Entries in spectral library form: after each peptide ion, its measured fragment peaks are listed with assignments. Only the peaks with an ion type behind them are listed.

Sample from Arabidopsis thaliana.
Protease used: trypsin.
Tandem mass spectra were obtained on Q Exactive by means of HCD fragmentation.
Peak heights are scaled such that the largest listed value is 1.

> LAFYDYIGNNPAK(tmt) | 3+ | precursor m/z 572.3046
MZ 120.081 INT 0.302 = imm. F
MZ 136.075 INT 0.217 = imm. Y
MZ 141.101 INT 0.023 = int. PA-28
MZ 157.133 INT 0.192 = a2
MZ 158.135 INT 0.019 = a2 iso1
MZ 169.096 INT 0.022 = int. PA
MZ 172.071 INT 0.032 = int. GN
MZ 185.128 INT 0.183 = b2
MZ 191.117 INT 0.042 = int. AF-28
MZ 219.113 INT 0.033 = int. AF
MZ 229.091 INT 0.019 = int. NN
MZ 230.170 INT 0.109 = intact tag
MZ 249.160 INT 0.058 = int. YI-28
MZ 251.103 INT 0.045 = int. YD-28
MZ 272.686 INT 0.292 = y3(2+)
MZ 277.154 INT 0.035 = int. YI
MZ 279.097 INT 0.103 = int. YD
MZ 283.143 INT 0.121 = int. FY-28
MZ 285.154 INT 0.017 = int. IGN
MZ 286.112 INT 0.015 = int. GNN
MZ 311.138 INT 0.043 = int. FY
MZ 332.196 INT 0.046 = b3
MZ 376.275 INT 0.461 = y1
MZ 382.175 INT 0.030 = int. AFY
MZ 392.181 INT 0.031 = int. DYI
MZ 399.195 INT 0.012 = int. IGNN
MZ 426.165 INT 0.136 = int. FYD
MZ 442.160 INT 0.054 = int. YDY
MZ 447.312 INT 0.390 = y2
MZ 448.220 INT 0.012 = int. YIGN
MZ 497.201 INT 0.036 = int. AFYD
MZ 526.357 INT 0.030 = y3-18
MZ 544.365 INT 1.000 = y3
MZ 589.228 INT 0.030 = int. FYDY
MZ 592.276 INT 0.015 = b5-18
MZ 610.287 INT 0.040 = b5
MZ 641.380 INT 0.023 = y4-17
MZ 658.411 INT 0.057 = y4
MZ 772.445 INT 0.025 = y5
MZ 812.447 INT 0.064 = y6-17
MZ 829.472 INT 0.111 = y6
MZ 925.525 INT 0.017 = y7-17
MZ 942.551 INT 0.018 = y7
Assignment confidence: firm

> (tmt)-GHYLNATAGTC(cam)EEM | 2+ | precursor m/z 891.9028
MZ 133.043 INT 0.259 = imm. C(cam)
MZ 136.076 INT 0.069 = imm. Y
MZ 150.058 INT 0.259 = y1
MZ 173.091 INT 0.049 = int. AT
MZ 230.112 INT 0.058 = int. TAG
MZ 230.170 INT 0.112 = intact tag
MZ 231.097 INT 0.055 = int. EE-28
MZ 241.080 INT 0.073 = int. EE-18
MZ 259.092 INT 0.092 = int. EE
MZ 261.090 INT 0.296 = y2-18
MZ 262.085 INT 0.337 = int. TC(cam)
MZ 272.069 INT 0.044 = int. C(cam)E-18
MZ 287.190 INT 0.119 = b1
MZ 290.080 INT 0.450 = int. C(cam)E
MZ 301.095 INT 0.148 = int. GTC(cam)-18
MZ 319.107 INT 0.089 = int. GTC(cam)
MZ 390.136 INT 0.076 = y3-18
MZ 391.127 INT 0.112 = int. TC(cam)E
MZ 396.255 INT 0.148 = a2
MZ 401.114 INT 0.065 = int. C(cam)EE-18
MZ 419.122 INT 0.339 = int. C(cam)EE
MZ 424.250 INT 0.601 = b2
MZ 448.149 INT 0.083 = int. GTC(cam)E
MZ 484.760 INT 1.000 = b7-18(2+)
MZ 493.766 INT 0.310 = b7(2+)
MZ 520.278 INT 0.315 = b8-18(2+)
MZ 529.285 INT 0.162 = b8(2+)
MZ 548.790 INT 0.057 = b9-18(2+)
MZ 549.282 INT 0.085 = b9-17(2+)
MZ 550.161 INT 0.084 = y4-18
MZ 557.796 INT 0.271 = b9(2+)
MZ 559.319 INT 0.300 = a3
MZ 568.171 INT 0.088 = y4
MZ 587.313 INT 0.846 = b3
MZ 599.313 INT 0.260 = b10-18(2+)
MZ 608.320 INT 0.108 = b10(2+)
MZ 672.402 INT 0.136 = a4
MZ 700.397 INT 0.739 = b4
MZ 786.446 INT 0.095 = a5
MZ 814.441 INT 0.954 = b5
MZ 857.484 INT 0.215 = a6
MZ 885.477 INT 0.797 = b6
MZ 958.528 INT 0.154 = a7
MZ 968.516 INT 0.420 = b7-18
MZ 986.523 INT 0.526 = b7
MZ 1029.561 INT 0.114 = a8
MZ 1039.550 INT 0.164 = b8-18
MZ 1057.561 INT 0.427 = b8
MZ 1114.583 INT 0.326 = b9
MZ 1187.637 INT 0.099 = a10
MZ 1197.620 INT 0.194 = b10-18
MZ 1215.635 INT 0.097 = b10
Assignment confidence: firm

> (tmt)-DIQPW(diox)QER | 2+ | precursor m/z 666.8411
MZ 158.091 INT 0.056 = y1-17
MZ 175.119 INT 0.421 = y1
MZ 230.170 INT 0.303 = intact tag
MZ 258.107 INT 0.046 = int. QE
MZ 287.132 INT 0.039 = y2-17
MZ 304.159 INT 0.052 = y2
MZ 316.129 INT 0.100 = int. PW(diox)
MZ 345.196 INT 0.467 = b1
MZ 347.132 INT 0.026 = int. W(diox)Q
MZ 415.194 INT 0.120 = y3-17
MZ 430.286 INT 0.128 = a2
MZ 432.220 INT 0.283 = y3
MZ 444.186 INT 0.086 = int. QPW(diox)
MZ 458.280 INT 0.291 = b2
MZ 558.343 INT 0.129 = a3
MZ 569.308 INT 0.023 = b3-17
MZ 586.339 INT 1.000 = b3
MZ 657.832 INT 0.144 = p-18(2+)
MZ 658.331 INT 0.158 = p-17(2+)
MZ 683.395 INT 0.068 = b4
MZ 729.334 INT 0.020 = y5-18
MZ 730.316 INT 0.132 = y5-17
MZ 747.342 INT 0.426 = y5
MZ 858.372 INT 0.075 = y6-17
MZ 875.400 INT 0.141 = y6
MZ 883.449 INT 0.097 = b5-18
MZ 901.462 INT 0.228 = b5
MZ 970.466 INT 0.022 = y7-18
MZ 988.484 INT 0.519 = y7
MZ 1029.513 INT 0.054 = b6
Assignment confidence: good

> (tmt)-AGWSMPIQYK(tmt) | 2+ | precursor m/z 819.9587
MZ 136.076 INT 0.331 = imm. Y
MZ 159.091 INT 0.064 = imm. W
MZ 230.170 INT 1.000 = intact tag
MZ 273.211 INT 0.139 = a1
MZ 301.207 INT 0.205 = b1
MZ 339.202 INT 0.078 = int. PIQ
MZ 358.227 INT 0.243 = b2
MZ 376.275 INT 0.724 = y1
MZ 516.314 INT 0.226 = a3
MZ 539.338 INT 0.333 = y2
MZ 544.309 INT 0.324 = b3
MZ 603.346 INT 0.092 = a4
MZ 631.340 INT 0.569 = b4
MZ 650.369 INT 0.076 = y3-17
MZ 667.398 INT 0.314 = y3
MZ 734.384 INT 0.263 = a5
MZ 744.369 INT 0.128 = b5-18
MZ 762.379 INT 0.601 = b5
MZ 780.484 INT 0.044 = y4
MZ 810.949 INT 0.095 = p-18(2+)
MZ 811.449 INT 0.113 = p-17(2+)
MZ 859.432 INT 0.075 = b6
MZ 860.512 INT 0.046 = y5-17
MZ 877.534 INT 0.946 = y5
MZ 972.518 INT 0.209 = b7
MZ 1008.580 INT 0.178 = y6
MZ 1072.578 INT 0.047 = a8
MZ 1095.609 INT 0.235 = y7
MZ 1100.580 INT 0.224 = b8
MZ 1263.637 INT 0.084 = b9
MZ 1338.714 INT 0.114 = y9
MZ 1339.716 INT 0.118 = y9 iso1
Assignment confidence: firm

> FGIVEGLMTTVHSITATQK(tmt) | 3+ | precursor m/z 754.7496
MZ 110.071 INT 0.194 = imm. H
MZ 120.081 INT 0.367 = imm. F
MZ 143.117 INT 0.102 = int. GI-28
MZ 171.111 INT 0.061 = int. GI
MZ 177.101 INT 0.053 = a2
MZ 185.163 INT 0.098 = int. IV-28
MZ 187.070 INT 0.049 = int. EG
MZ 201.122 INT 0.084 = int. TV
MZ 205.097 INT 0.382 = b2
MZ 206.098 INT 0.052 = b2 iso1
MZ 213.158 INT 0.064 = int. IV
MZ 225.097 INT 0.074 = int. HS
MZ 229.117 INT 0.127 = int. VE
MZ 230.170 INT 0.248 = intact tag
MZ 237.134 INT 0.045 = int. VH
MZ 270.180 INT 0.058 = int. GIV
MZ 286.140 INT 0.151 = int. VEG
MZ 290.186 INT 0.061 = a3
MZ 300.154 INT 0.095 = int. EGL
MZ 316.131 INT 0.087 = int. MTT-18
MZ 318.181 INT 0.518 = b3
MZ 334.141 INT 0.074 = int. MTT
MZ 338.182 INT 0.057 = int. TVH
MZ 376.274 INT 0.441 = y1
MZ 399.221 INT 0.068 = int. GIVE
MZ 425.212 INT 0.044 = int. TVHS
MZ 487.307 INT 0.048 = y2-17
MZ 504.333 INT 0.256 = y2
MZ 548.817 INT 0.165 = y8-18(2+)
MZ 557.824 INT 0.301 = y8(2+)
MZ 585.305 INT 0.052 = b6-18
MZ 603.315 INT 0.047 = b6
MZ 605.382 INT 0.397 = y3
MZ 607.359 INT 0.045 = y9(2+)
MZ 657.879 INT 0.069 = y10(2+)
MZ 676.420 INT 0.422 = y4
MZ 699.895 INT 0.045 = y11-17(2+)
MZ 708.407 INT 0.092 = y11(2+)
MZ 708.909 INT 0.101 = y11(2+) iso1
MZ 764.915 INT 0.047 = y12-18(2+)
MZ 773.925 INT 0.105 = y12(2+)
MZ 774.428 INT 0.126 = y12(2+) iso1
MZ 777.467 INT 0.801 = y5
MZ 849.964 INT 0.065 = y14-18(2+)
MZ 858.979 INT 0.263 = y14(2+)
MZ 890.551 INT 0.455 = y6
MZ 914.497 INT 0.193 = y15-18(2+)
MZ 923.500 INT 0.221 = y15(2+)
MZ 924.004 INT 0.278 = y15(2+) iso1
MZ 959.572 INT 0.067 = y7-18
MZ 960.554 INT 0.046 = y7-17
MZ 964.031 INT 0.053 = y16-18(2+)
MZ 973.029 INT 0.232 = y16(2+)
MZ 977.582 INT 1.000 = y7
MZ 1096.620 INT 0.093 = y8-18
MZ 1114.639 INT 0.820 = y8
MZ 1213.701 INT 0.159 = y9
MZ 1314.759 INT 0.095 = y10
MZ 1415.800 INT 0.083 = y11
MZ 1546.858 INT 0.044 = y12
Assignment confidence: firm